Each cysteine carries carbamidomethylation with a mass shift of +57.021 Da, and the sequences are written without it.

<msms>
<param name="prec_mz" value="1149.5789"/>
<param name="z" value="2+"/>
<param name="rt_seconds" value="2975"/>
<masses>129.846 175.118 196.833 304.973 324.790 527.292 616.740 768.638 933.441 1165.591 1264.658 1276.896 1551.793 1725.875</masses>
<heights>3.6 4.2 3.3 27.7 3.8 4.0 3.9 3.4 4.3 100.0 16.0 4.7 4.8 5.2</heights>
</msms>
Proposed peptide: SLPTSSSSSSLVPVSGSGPGPSPAR (fairly high)
Modifications: none | Share of listed intensity explained: 71% | Source protein: E1A-binding protein p400 (Ep400, Q8CHI8) | Protein positions: 695-719 | Species: Mus musculus
Fragment annotation: 175.118: y1; 527.292: y5; 1165.591: y13; 1264.658: y14; 1551.793: y17; 1725.875: y19

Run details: Species of origin: Mus musculus. Sample details: material: male germ cells; fraction: fraction 4. Proteins were proteolysed with trypsin. MS instrument: Q Exactive HF | fragmentation: HCD.